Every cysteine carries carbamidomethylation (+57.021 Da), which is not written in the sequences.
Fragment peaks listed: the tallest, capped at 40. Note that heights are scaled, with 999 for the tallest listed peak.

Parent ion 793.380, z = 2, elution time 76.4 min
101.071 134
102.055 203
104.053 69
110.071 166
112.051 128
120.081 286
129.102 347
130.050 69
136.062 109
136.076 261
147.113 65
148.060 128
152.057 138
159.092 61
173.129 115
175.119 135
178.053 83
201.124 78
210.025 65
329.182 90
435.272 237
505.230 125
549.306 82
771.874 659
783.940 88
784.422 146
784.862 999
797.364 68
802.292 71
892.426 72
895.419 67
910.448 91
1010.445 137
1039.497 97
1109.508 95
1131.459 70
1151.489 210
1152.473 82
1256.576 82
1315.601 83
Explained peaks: precursor-NH3++ = 784.86, F immonium = 120.08, y3 = 435.27, b9 = 1151.49, E immonium = 102.06, y1 = 175.12, y8 = 1039.50, y7 = 910.45, y10 = 1315.60, y7-H2O = 892.43, y6 = 797.36
Top hit: (carb)-ARFEELCSDLFR
Confidence in the match: 0.80
Close rivals: something unlisted [0.20]

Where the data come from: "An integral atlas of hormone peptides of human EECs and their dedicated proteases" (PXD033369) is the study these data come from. The analysed material came from Homo sapiens. Proteins were proteolysed with trypsin. The data come from Orbitrap Exploris 480.